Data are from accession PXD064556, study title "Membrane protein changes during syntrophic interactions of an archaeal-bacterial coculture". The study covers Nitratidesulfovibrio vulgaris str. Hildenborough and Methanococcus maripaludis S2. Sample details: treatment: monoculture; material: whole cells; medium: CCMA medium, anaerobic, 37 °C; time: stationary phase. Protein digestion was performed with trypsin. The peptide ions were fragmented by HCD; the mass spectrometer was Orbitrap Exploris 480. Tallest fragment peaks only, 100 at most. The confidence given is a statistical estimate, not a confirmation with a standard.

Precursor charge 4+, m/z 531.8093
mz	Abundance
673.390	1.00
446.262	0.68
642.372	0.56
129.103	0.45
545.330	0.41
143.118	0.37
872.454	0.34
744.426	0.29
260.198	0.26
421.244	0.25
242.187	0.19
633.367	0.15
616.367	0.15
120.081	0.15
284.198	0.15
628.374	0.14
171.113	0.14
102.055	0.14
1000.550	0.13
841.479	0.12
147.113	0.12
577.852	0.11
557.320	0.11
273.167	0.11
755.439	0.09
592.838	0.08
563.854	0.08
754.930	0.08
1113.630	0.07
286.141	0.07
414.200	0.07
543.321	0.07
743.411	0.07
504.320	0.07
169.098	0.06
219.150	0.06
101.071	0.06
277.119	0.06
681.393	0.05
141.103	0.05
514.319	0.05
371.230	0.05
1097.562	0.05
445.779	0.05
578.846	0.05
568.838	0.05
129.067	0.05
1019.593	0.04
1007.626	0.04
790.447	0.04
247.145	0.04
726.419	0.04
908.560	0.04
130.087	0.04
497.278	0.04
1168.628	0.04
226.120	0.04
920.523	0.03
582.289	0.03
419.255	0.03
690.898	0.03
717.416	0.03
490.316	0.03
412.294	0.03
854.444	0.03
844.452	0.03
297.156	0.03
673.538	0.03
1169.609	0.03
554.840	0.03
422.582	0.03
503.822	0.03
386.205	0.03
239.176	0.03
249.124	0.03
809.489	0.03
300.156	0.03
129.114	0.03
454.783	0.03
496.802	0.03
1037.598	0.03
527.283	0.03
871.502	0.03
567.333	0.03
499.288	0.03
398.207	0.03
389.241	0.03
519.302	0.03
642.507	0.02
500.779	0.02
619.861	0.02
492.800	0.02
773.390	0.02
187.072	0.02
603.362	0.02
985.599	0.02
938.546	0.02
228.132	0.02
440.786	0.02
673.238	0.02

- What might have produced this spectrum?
  - GIIKPGDKVVFEPAGAVGEIK: 0.99

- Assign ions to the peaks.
  147.113 → y1
260.198 → y2
389.241 → y3
446.262 → y4
545.330 → y5
273.167 → y5^2
616.367 → y6
673.390 → y7
744.426 → y8
841.479 → y9
421.244 → y9^2
171.113 → b2
284.198 → b3
412.294 → b4
681.393 → b7
809.489 → b8
908.560 → b9
454.783 → b9^2
1007.626 → b10
504.320 → b10^2
577.852 → b11^2
642.372 → b12^2
690.898 → b13^2
726.419 → b14^2
754.930 → b15^2
790.447 → b16^2
129.103 → y1-H2O
130.087 → y1-NH3
242.187 → y2-H2O
371.230 → y3-H2O
445.779 → b9-H2O^2
633.367 → b12-H2O^2
717.416 → b14-H2O^2
143.118 → a2
101.071 → internal AG-CO
129.067 → internal AG
141.103 → internal PA-CO
169.098 → internal PA
187.072 → internal GE
219.150 → internal VF-CO
226.120 → internal PAG
247.145 → internal VF
249.124 → internal FE-CO
277.119 → internal FE
286.141 → internal VGE
297.156 → internal PAGA
300.156 → internal GEI
398.207 → internal KPGD
102.055 → imm E
120.081 → imm F

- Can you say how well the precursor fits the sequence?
  +4.3 ppm, based on a calculated m/z of 531.8070.

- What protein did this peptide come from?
  Elongation factor 1-alpha (tuf, Q6LXI1, Methanococcus maripaludis), residues 253 to 273.

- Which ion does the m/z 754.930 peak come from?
  The ion at m/z 754.930 is b15^2, corresponding to the first 15 residues (GIIKPGDKVVFEPAG), charge 2+.

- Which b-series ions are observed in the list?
  b2, b3, b4, b7, b8, b9, b10, b11, b12, b13, b14, b15 and b16.